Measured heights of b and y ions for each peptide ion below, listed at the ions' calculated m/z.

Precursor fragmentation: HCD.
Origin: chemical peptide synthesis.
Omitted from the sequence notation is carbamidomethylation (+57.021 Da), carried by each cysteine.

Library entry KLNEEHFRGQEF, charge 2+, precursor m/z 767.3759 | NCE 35
166.086, 20 y1
242.186, 24 b2
295.129, 6 y2
356.229, 14 b3
460.722, 16 y7 2+
485.272, 10 b4
525.244, 6 y8 2+
527.775, 10 b8 2+
556.286, 16 b9 2+
589.765, 8 y9 2+
614.314, 12 b5
620.315, 31 b10 2+
636.310, 49 y5
646.786, 53 y10 2+
684.836, 37 b11 2+
703.328, 29 y11 2+
751.373, 16 b6
783.378, 76 y6
898.442, 6 b7
920.437, 100 y7
1049.480, 55 y8
1054.543, 4 b8
1111.564, 4 b9
1178.522, 35 y9
1292.565, 55 y10
1405.650, 10 y11

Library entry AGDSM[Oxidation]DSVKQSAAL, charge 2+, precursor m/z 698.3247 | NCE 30
129.066, 10 b2
132.102, 45 y1
203.139, 100 y2
244.093, 26 b3
274.176, 7 y3
331.125, 22 b4
361.208, 7 y4
478.160, 17 b5
489.267, 7 y5
518.224, 10 b10 2+
561.740, 27 b11 2+
593.187, 27 b6
597.259, 33 b12 2+
617.362, 60 y6
632.777, 24 b13 2+
680.219, 14 b7
779.288, 42 b8
803.462, 21 y8
907.383, 15 b9
918.489, 32 y9
1035.441, 16 b10
1065.525, 18 y10
1122.473, 15 b11
1152.557, 4 y11
1193.510, 28 b12
1264.547, 10 b13

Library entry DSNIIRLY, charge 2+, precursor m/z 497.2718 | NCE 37
182.081, 10 y1
203.066, 13 b2
295.165, 7 y2
317.109, 12 b3
430.193, 3 b4
451.266, 41 y3
564.350, 100 y4
677.434, 36 y5
699.378, 5 b6
791.477, 27 y6

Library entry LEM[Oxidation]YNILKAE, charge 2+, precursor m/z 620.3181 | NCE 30
148.060, 23 y1
219.098, 48 y2
243.134, 57 b2
347.193, 100 y3
390.169, 41 b3
425.737, 6 y7 2+
460.277, 58 y4
499.255, 18 y8 2+
546.792, 6 b9 2+
573.361, 20 y5
667.276, 18 b5
687.404, 39 y6
780.360, 29 b6
850.467, 51 y7
893.444, 14 b7
997.502, 47 y8
1126.545, 13 y9

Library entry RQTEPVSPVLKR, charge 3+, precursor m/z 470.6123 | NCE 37
175.119, 18 y1
258.132, 4 b4 2+
258.187, 1 y4 2+
285.167, 5 b2
303.214, 5 y2
306.659, 3 b5 2+
306.713, 20 y5 2+
350.229, 5 y6 2+
386.215, 9 b3
399.709, 1 b7 2+
416.298, 24 y3
515.257, 100 b4
515.366, 20 y4
554.311, 2 b10 2+
612.310, 12 b5
612.419, 52 y5
699.451, 36 y6
711.378, 14 b6
798.410, 4 b7
798.520, 2 y7
895.572, 2 y8

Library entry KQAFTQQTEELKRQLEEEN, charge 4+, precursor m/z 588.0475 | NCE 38
133.061, 100 y1
257.161, 22 b2
288.661, 8 b5 2+
328.198, 60 b3
352.690, 5 b6 2+
475.266, 78 b4
523.267, 7 y8 2+
576.314, 48 b5
704.373, 25 b6
759.376, 25 y12 2+
832.431, 8 b7
917.432, 10 y7
1045.527, 10 y8

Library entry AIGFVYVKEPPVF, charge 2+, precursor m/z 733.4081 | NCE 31
166.086, 9 y1
185.128, 22 b2
242.150, 27 b3
362.207, 11 y3
389.218, 14 b4
459.260, 100 y4
488.287, 6 b5
552.808, 4 b10 2+
588.303, 3 y5
601.334, 4 b11 2+
651.350, 3 b6
716.398, 16 y6
750.419, 2 b7
815.466, 12 y7
978.529, 25 y8
1007.556, 9 b9
1077.598, 11 y9
1104.609, 3 b10
1281.688, 5 y11

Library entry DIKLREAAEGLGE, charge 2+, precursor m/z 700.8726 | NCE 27
148.060, 22 y1
205.082, 89 y2
229.118, 17 b2
318.166, 18 y3
357.213, 3 b3
375.187, 23 y4
449.261, 3 b8 2+
470.297, 11 b4
504.230, 17 y5
513.783, 24 b9 2+
542.293, 83 b10 2+
575.267, 9 y6
586.817, 55 y11 2+
598.835, 100 b11 2+
626.398, 8 b5
627.346, 45 b12 2+
643.359, 53 y12 2+
755.441, 6 b6
775.347, 3 y8
826.478, 25 b7
897.515, 41 b8
931.448, 20 y9
1026.558, 61 b9
1044.532, 32 y10
1083.579, 63 b10
1172.627, 16 y11
1196.663, 39 b11
1253.685, 8 b12

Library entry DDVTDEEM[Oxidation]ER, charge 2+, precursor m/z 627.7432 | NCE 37
175.119, 29 y1
231.061, 100 b2
304.162, 10 y2
330.130, 22 b3
431.177, 8 b4
451.197, 14 y3
463.182, 2 y7 2+
580.240, 24 y4
709.282, 41 y5
824.309, 59 y6
925.357, 90 y7
1024.425, 6 y8

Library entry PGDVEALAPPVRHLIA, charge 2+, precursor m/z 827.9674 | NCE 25
270.108, 8 b3
369.177, 9 b4
451.782, 1 y8 2+
453.282, 3 y4
498.219, 8 b5
569.257, 11 b6
609.383, 4 y5
670.359, 8 b13 2+
682.341, 23 b7
726.902, 33 b14 2+
753.378, 41 b8
783.444, 32 b15 2+
805.504, 5 y7
850.430, 2 b9
902.557, 100 y8
973.594, 24 y9
1046.552, 1 b11
1086.678, 10 y10
1202.653, 2 b12

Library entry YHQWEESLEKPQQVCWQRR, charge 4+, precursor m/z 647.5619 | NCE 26
175.119, 4 y1
301.130, 67 b2
403.198, 1 y5 2+
419.880, 5 y9 3+
429.188, 19 b3
462.579, 9 y10 3+
480.696, 4 b7 2+
505.593, 4 y11 3+
543.288, 2 y12 3+
572.298, 22 y13 3+
615.267, 2 b4
615.313, 13 y14 3+
629.317, 84 y9 2+
645.358, 1 y4
658.327, 12 y15 3+
693.365, 20 y10 2+
714.333, 2 b11 2+
720.353, 46 y16 3+
744.310, 7 b5
757.886, 33 y11 2+
763.039, 100 y17 3+
805.043, 2 b18 3+
808.726, 8 y18 3+
814.428, 6 y12 2+
857.944, 12 y13 2+
873.353, 6 b6
922.465, 12 y14 2+
960.385, 6 b7
986.987, 9 y15 2+
1073.469, 1 b8
1080.026, 1 y16 2+
1202.511, 12 b9

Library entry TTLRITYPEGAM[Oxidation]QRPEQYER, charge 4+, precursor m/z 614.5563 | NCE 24
203.103, 3 b2
343.713, 5 b6 2+
425.245, 5 b7 2+
460.882, 2 y11 3+
473.771, 3 b8 2+
536.247, 100 y13 3+
538.293, 2 b9 2+
553.273, 3 y8 2+
585.372, 2 b5
590.602, 8 y14 3+
595.283, 2 y4
626.791, 5 y9 2+
662.309, 5 y10 2+
686.420, 17 b6
690.820, 33 y11 2+
714.013, 2 y17 3+
751.708, 20 y18 3+
755.341, 21 y12 2+
785.390, 4 y19 3+
803.868, 68 y13 2+
849.483, 44 b7
885.399, 4 y14 2+
1075.578, 2 b9

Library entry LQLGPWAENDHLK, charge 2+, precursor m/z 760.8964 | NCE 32
147.113, 17 y1
242.150, 100 b2
260.197, 11 y2
355.234, 10 b3
397.256, 16 y3
512.283, 8 y4
555.272, 26 y9 2+
583.783, 12 y10 2+
626.326, 12 y5
640.325, 5 y11 2+
755.368, 19 y6
826.405, 32 y7
1012.485, 16 y8
1109.537, 37 y9
1166.559, 48 y10
1279.643, 31 y11

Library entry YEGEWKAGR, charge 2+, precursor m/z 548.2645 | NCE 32
175.119, 9 y1
216.140, 1 y4 2+
232.140, 10 y2
293.113, 31 b2
303.178, 26 y3
309.180, 12 y5 2+
350.135, 13 b3
373.701, 1 y6 2+
402.212, 53 y7 2+
431.272, 29 y4
466.733, 28 y8 2+
479.177, 7 b4
617.352, 49 y5
665.257, 3 b5
746.394, 10 y6
803.416, 100 y7
864.389, 1 b7
921.410, 2 b8
932.458, 21 y8